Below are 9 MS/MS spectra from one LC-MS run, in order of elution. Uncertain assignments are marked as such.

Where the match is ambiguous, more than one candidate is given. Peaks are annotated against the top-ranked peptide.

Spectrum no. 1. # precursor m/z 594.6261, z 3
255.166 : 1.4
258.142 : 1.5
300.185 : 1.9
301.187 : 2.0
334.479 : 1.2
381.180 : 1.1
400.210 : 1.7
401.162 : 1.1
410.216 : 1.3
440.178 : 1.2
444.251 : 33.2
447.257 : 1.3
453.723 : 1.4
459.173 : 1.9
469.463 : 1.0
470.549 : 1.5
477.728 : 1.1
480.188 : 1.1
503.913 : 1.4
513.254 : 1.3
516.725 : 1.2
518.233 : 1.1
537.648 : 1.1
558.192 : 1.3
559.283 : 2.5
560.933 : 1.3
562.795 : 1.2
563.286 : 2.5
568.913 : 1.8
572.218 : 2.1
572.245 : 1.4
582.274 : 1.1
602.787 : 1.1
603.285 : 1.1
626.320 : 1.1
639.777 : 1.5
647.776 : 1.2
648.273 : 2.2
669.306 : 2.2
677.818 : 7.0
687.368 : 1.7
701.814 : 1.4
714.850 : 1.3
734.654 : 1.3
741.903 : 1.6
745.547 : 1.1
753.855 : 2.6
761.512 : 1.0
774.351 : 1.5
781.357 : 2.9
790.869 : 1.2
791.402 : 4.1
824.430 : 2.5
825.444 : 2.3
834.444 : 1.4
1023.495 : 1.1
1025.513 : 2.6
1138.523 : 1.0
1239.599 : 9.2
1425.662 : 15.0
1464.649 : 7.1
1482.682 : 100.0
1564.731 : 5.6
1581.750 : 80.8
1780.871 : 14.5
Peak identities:
mz,ion
444.251,y4
559.283,y5 +D
687.368,y6 +K
824.430,y7 +H
1025.513,y9 +NS
513.254,y9^2+
562.795,y10^2+ +V
1239.599,y11 +D
677.818,y12^2+ +D
1425.662,y13 +A
1482.682,y14 +G
1581.750,y15 +V
300.185,b3 +SIV
753.855,b15^2+
669.306,y12-NH3^2+
1464.649,y14-H2O
1564.731,y15-NH3
603.285,b12-H2O^2+
401.162,ADDV internal
Best match: SIVGADDVNSHKDPATR
Probability: 0.99
Other contenders: none found
Chemical formula: C73H120N24O28
Mass error: -7.8 ppm

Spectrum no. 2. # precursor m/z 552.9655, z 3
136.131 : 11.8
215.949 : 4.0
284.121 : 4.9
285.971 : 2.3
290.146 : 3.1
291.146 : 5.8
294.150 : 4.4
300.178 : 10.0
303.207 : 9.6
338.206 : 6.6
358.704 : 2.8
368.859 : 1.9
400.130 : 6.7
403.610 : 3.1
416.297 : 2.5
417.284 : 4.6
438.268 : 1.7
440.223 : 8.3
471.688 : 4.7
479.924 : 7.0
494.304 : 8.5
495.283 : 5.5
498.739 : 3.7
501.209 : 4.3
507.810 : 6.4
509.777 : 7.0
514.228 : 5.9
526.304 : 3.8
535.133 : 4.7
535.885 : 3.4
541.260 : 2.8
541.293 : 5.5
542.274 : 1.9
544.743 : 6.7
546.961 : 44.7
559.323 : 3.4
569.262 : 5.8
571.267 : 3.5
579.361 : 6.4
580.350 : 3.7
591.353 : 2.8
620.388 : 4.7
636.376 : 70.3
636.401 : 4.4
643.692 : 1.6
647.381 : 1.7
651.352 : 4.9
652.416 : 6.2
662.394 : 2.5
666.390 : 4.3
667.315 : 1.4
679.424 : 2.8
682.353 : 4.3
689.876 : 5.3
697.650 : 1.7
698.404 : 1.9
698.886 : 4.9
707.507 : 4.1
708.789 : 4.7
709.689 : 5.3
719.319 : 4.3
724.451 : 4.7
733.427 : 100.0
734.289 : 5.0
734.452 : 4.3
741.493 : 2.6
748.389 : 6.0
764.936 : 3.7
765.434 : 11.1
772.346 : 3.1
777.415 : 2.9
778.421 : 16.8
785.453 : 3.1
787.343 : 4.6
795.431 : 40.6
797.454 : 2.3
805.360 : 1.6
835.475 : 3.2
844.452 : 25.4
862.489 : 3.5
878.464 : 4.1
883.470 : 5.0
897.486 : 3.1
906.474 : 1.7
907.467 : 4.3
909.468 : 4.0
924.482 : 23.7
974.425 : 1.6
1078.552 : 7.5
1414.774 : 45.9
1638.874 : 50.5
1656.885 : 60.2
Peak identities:
mz,ion
416.297,y3 +IKR
579.361,y4 +Y
636.376,y5 +G
733.427,y6 +P
862.489,y7 +E
651.352,y11^2+
1414.774,y12 +I
795.431,b7
924.482,b8 +E
1078.552,b10 +PG
358.704,y6-NH3^2+
844.452,y7-H2O
698.886,y12-H2O^2+
338.206,b3-H2O
494.304,b4-H2O
591.353,b5-H2O
662.394,b6-H2O
777.415,b7-H2O
778.421,b7-NH3
906.474,b8-H2O
907.467,b8-NH3
546.961,precursor-H2O^3+
284.121,PAD internal
440.223,RPAD internal
559.323,PGYIK internal
Best match: EIIRPADEPGYIKR
Probability: 0.99
Other contenders: none found
Chemical formula: C74H121N21O22
Mass error: -15.0 ppm

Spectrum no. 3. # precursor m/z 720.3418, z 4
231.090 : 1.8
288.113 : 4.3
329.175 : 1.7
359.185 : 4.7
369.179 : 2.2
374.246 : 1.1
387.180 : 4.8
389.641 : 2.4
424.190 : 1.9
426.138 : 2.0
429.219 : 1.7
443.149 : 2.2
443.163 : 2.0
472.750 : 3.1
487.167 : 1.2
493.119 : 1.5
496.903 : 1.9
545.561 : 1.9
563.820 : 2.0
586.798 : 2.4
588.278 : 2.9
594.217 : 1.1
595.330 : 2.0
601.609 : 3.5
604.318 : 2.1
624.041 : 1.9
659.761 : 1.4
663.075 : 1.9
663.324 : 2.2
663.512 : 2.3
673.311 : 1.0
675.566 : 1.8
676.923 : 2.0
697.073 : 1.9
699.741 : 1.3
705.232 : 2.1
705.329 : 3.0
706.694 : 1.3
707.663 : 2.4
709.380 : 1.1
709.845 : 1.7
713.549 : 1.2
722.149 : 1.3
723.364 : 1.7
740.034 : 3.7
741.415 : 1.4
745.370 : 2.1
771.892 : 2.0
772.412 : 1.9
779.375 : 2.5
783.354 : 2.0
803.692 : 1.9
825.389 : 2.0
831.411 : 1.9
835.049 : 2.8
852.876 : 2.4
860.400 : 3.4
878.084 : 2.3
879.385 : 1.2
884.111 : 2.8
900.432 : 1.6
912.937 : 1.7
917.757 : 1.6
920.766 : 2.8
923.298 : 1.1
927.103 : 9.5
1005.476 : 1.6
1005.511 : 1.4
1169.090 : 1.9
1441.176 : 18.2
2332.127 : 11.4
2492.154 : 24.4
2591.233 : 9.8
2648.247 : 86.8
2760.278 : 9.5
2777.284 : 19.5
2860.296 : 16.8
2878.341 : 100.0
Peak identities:
mz,ion
604.318,y5
472.750,y8^2+ +DKP
595.330,y15^3+
2332.127,y20
2492.154,y21 +C[Carbamidomethyl]
2591.233,y22 +V
2648.247,y23 +G
2777.284,y24 +E
288.113,b3 +TEG
387.180,b4 +V
2760.278,y24-NH3
369.179,b4-H2O
659.761,b12-H2O^2+
2878.341,precursor
Best match: TEGVC[Carbamidomethyl]DTC[Carbamidomethyl]GDKLVLRDDDKPETVQK
Probability: 0.90
Other contenders: none found
Chemical formula: C117H196N34O46S2
Mass error: -3.6 ppm

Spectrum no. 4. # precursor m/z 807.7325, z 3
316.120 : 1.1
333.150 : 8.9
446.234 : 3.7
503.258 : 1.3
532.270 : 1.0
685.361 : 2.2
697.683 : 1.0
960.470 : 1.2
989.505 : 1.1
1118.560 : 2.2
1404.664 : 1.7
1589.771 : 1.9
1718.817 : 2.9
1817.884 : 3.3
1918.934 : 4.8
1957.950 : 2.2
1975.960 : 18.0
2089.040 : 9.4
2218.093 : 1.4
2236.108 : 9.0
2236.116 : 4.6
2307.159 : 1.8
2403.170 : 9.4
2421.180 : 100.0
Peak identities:
mz,ion
532.270,y9^2+
1404.664,y12 +PED
1589.771,y14 +GK
1718.817,y15 +E
1817.884,y16 +V
1918.934,y17 +T
1975.960,y18 +G
2089.040,y19 +I
2236.116,y20 +F
1118.560,y20^2+
2307.159,y21 +A
333.150,b3 +NAF
446.234,b4 +I
503.258,b5 +G
1957.950,y18-H2O
2218.093,y20-H2O
685.361,b7-H2O
2421.180,precursor
Best match: NAFIGTVEGKPEDTAC[Carbamidomethyl]DKVIEK
Probability: 0.90
Other contenders: none found
Chemical formula: C104H169N27O37S
Mass error: -5.6 ppm

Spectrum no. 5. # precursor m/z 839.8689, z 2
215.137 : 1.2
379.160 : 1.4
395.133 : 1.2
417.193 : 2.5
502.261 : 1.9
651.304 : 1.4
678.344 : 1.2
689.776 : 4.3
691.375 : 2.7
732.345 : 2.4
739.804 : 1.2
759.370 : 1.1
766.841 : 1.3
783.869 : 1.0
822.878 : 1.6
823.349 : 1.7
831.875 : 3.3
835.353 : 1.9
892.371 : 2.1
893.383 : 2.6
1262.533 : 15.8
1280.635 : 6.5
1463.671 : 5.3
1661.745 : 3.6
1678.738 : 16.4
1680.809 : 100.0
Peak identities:
mz,ion
835.353,y6
892.371,y7 +G
1262.533,y10 +PC[Carbamidomethyl]L
739.804,y12^2+ +TD
417.193,b4
Best match: SITDPC[Carbamidomethyl]LGWEESER
Probability: 0.90
Other contenders: none found
Chemical formula: C70H107N19O27S
Mass error: -4.3 ppm

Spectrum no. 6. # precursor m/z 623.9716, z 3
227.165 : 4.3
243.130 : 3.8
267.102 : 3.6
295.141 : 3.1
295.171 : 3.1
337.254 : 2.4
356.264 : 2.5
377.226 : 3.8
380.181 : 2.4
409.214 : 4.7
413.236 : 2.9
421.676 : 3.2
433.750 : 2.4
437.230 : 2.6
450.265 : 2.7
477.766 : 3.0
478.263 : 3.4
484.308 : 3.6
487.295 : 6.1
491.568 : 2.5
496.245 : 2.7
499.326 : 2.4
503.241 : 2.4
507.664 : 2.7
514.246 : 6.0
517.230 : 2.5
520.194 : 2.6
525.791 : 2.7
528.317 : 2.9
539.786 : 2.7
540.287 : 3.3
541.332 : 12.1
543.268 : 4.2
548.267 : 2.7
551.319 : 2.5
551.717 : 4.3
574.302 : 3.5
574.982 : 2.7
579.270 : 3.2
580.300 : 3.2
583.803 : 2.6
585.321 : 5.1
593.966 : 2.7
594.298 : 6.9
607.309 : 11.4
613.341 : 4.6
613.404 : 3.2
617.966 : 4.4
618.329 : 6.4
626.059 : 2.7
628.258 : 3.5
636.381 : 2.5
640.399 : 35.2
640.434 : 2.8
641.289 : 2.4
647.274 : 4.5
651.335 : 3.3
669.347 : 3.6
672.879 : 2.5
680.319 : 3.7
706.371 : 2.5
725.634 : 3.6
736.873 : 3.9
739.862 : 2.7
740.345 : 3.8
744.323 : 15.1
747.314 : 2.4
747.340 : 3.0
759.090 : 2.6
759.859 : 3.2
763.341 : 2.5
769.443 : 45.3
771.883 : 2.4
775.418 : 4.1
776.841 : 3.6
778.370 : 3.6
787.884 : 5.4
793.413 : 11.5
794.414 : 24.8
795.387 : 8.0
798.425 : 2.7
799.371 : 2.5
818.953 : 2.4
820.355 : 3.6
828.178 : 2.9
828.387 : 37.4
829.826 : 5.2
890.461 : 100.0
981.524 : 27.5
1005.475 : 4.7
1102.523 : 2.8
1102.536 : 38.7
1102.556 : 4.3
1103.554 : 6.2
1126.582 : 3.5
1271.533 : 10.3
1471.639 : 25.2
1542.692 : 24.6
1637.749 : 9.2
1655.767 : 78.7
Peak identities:
mz,ion
647.274,y5
744.323,y6 +P
1271.533,y10
1471.639,y12 +SL
1542.692,y13 +A
1655.767,y14 +I
828.387,y14^2+
1126.582,b10
1637.749,y14-H2O
617.966,precursor-H2O^3+
409.214,ASLH internal
Best match: TIIASLHEFNPMM[Oxidation]GHR
Probability: 0.40
Other contenders: TIIASLHEFNPM[Oxidation]MGHR, 0.40

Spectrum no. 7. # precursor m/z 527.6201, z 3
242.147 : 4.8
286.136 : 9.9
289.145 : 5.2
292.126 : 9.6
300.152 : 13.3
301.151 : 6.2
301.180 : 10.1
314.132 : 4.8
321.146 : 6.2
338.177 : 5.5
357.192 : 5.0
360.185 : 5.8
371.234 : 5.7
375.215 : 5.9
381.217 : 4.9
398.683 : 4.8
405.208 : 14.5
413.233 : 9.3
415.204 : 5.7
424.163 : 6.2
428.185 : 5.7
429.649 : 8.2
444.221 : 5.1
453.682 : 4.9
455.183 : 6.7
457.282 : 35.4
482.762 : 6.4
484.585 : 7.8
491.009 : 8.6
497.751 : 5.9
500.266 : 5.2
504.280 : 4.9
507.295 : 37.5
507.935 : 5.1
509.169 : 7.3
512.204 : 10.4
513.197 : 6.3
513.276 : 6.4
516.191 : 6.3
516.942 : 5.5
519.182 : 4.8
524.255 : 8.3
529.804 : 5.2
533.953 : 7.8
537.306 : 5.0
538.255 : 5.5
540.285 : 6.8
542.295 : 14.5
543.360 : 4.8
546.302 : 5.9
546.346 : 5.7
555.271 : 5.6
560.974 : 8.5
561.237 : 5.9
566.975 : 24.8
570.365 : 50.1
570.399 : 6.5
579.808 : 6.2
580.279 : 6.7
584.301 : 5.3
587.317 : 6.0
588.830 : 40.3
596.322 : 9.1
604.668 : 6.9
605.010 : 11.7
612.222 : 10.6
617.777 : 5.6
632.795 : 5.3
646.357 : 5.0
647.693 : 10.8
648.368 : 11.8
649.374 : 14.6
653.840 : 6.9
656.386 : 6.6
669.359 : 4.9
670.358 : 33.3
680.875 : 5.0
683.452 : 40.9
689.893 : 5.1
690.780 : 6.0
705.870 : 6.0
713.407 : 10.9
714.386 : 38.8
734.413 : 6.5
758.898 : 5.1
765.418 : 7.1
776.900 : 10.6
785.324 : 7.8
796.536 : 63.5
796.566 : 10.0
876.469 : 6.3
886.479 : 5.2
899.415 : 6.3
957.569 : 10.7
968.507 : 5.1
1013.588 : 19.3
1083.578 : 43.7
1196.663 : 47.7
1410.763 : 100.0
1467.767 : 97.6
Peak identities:
mz,ion
301.180,y3 +PGK
457.282,y4 +R
570.365,y5 +L
683.452,y6 +L
796.536,y7 +L
1013.588,y9 +GC[Carbamidomethyl]
507.295,y9^2+
588.830,y10^2+ +Y
670.358,y11^2+ +Y
1410.763,y12 +A
705.870,y12^2+
1467.767,y13 +G
242.147,b3 +IGA
405.208,b4 +Y
785.324,b7 +YGC[Carbamidomethyl]
292.126,GAY internal
444.221,GC[Carbamidomethyl]LL internal
Best match: IGAYYGC[Carbamidomethyl]LLLRPGK
Probability: 0.99
Other contenders: none found
Chemical formula: C73H117N19O18S
Mass error: -10.1 ppm

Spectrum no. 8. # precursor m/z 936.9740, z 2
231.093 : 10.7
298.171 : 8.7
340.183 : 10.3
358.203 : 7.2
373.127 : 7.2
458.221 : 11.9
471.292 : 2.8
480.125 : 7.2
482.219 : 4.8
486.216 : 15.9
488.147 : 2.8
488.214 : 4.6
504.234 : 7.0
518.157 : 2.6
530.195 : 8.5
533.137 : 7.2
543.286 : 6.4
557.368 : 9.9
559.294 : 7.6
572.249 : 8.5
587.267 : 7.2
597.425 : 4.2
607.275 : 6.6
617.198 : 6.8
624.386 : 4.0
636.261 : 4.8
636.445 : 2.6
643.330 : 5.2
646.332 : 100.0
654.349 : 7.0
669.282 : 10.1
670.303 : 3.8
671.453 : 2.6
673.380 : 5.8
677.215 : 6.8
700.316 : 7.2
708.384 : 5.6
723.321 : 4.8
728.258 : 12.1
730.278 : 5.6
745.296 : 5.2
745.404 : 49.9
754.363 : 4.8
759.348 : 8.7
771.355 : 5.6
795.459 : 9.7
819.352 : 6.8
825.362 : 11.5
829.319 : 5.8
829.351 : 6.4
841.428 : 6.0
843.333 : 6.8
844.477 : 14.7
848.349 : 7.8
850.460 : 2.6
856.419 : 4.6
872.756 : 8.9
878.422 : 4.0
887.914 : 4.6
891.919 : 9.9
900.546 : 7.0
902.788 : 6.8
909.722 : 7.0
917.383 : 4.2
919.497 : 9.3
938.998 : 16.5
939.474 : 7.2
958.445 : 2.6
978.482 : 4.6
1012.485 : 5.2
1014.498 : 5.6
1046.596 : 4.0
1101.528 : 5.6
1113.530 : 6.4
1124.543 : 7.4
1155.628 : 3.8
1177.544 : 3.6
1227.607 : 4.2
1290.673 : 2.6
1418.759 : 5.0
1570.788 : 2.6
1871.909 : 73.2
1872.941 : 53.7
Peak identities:
mz,ion
646.332,y6
745.404,y7 +V
844.477,y8 +V
373.127,b4
486.216,b5 +L
700.316,b7 +VD
829.351,b8 +E
1227.607,b12
1155.628,y11-H2O
458.221,a5
1872.941,precursor
Best match: AADDLVDESLVVPDSVTK
Probability: 0.90
Other contenders: none found
Chemical formula: C80H133N19O32
Mass error: -1.6 ppm

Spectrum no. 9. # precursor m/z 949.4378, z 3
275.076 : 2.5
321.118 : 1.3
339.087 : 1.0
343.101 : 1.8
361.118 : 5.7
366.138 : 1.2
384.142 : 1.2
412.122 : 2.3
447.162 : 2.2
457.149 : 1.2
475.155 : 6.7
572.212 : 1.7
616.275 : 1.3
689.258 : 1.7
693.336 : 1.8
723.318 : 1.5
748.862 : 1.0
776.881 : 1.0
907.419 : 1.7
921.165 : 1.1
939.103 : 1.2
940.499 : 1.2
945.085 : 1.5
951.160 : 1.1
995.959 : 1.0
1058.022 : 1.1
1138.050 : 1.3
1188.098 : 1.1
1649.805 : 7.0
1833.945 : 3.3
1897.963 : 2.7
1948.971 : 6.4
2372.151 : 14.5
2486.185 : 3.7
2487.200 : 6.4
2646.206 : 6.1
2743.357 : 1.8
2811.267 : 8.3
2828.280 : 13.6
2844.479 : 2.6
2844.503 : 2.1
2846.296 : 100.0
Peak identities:
mz,ion
776.881,y13^2+
1649.805,y14 +P
1833.945,y16 +AL
1948.971,y17 +D
1138.050,y19^2+ +YY
2372.151,y20 +P
2486.185,y21 +N
2646.206,y22 +C[Carbamidomethyl]
361.118,b3 +EAC[Carbamidomethyl]
475.155,b4 +N
572.212,b5 +P
343.101,b3-H2O
457.149,b4-H2O
447.162,a4
2846.296,precursor
2487.200,y21 isotope
Best match: EAC[Carbamidomethyl]NPYYDALPAVVQEYMDKVNEK
Probability: 0.90
Other contenders: none found
Chemical formula: C125H188N30O42S2
Mass error: -0.8 ppm

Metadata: Proteins were cut into peptides with trypsin.